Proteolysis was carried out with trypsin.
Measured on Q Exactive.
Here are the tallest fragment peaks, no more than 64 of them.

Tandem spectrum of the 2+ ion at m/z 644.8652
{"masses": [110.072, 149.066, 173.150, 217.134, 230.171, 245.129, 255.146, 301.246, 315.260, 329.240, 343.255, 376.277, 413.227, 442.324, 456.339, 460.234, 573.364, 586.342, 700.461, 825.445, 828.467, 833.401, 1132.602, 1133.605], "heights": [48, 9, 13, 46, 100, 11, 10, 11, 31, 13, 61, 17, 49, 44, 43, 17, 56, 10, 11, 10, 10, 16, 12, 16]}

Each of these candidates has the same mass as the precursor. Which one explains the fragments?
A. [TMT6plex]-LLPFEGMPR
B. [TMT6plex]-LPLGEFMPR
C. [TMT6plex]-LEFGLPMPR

The answer is [TMT6plex]-LLPFEGMPR, option A. Counting the matched b and y ions gives 5 for A, 1 for B and 1 for C.

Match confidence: 0.99
Peak identities: [(230.171, "tag ion"), (255.146, "y2-NH3"), (315.260, "a1"), (343.255, "b1"), (456.339, "b2"), (460.234, "y4"), (700.461, "b4"), (833.401, "y7")]